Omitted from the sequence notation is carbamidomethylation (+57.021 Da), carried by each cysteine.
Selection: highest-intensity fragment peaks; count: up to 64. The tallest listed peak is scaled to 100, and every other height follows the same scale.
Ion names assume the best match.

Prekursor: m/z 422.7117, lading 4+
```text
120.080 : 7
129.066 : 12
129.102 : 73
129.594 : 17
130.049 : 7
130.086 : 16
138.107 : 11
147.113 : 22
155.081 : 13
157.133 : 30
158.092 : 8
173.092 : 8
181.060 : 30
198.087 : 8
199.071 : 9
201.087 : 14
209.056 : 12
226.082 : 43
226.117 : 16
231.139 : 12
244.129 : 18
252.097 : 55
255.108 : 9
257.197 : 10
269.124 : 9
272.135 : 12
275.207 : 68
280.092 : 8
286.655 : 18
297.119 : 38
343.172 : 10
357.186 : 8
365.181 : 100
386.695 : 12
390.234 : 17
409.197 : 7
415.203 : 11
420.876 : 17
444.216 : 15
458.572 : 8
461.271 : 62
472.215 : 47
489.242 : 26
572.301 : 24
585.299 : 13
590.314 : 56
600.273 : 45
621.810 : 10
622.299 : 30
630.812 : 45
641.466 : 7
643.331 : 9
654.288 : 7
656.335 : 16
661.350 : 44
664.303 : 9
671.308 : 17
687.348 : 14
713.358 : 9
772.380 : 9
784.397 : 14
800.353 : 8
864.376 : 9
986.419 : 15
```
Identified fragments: 129.102 is y1-H2O, 275.207 is y2, 461.271 is y4, 590.314 is y5, 472.215 is int DRAE, 630.812 is y11(2+), 661.350 is y6, 226.082 is b2-H2O, 297.119 is b3-H2O, 622.299 is y11-NH3(2+), 572.301 is y5-H2O, 147.113 is y1, 286.655 is y5-H2O(2+), 244.129 is int DK, 420.876 is y11(3+), 390.234 is y3, 129.594 is y2-NH3(2+), 130.086 is y1-NH3, 201.087 is int AE, 687.348 is y12(2+), 231.139 is y4(2+), 386.695 is y7-NH3(2+), 272.135 is int DR, 138.107 is y2(2+), 621.810 is y11-H2O(2+), 257.197 is y2-H2O, 343.172 is int DRA, 772.380 is y7-NH3, 458.572 is y12(3+), 357.186 is int RAE, 173.092 is int AE-CO
Best candidate: ENALDRAEQAEADKK
Confidence in the match: low, 50%
Next best: ENAIDRAEQAEADKK (low, 50%)

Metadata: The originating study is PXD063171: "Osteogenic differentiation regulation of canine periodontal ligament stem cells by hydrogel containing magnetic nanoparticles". Biological source: Canis lupus lupus. The sample: material: periodontal ligament stem cells. Proteins were digested with trypsin. The experiment used Q Exactive as its mass spectrometer.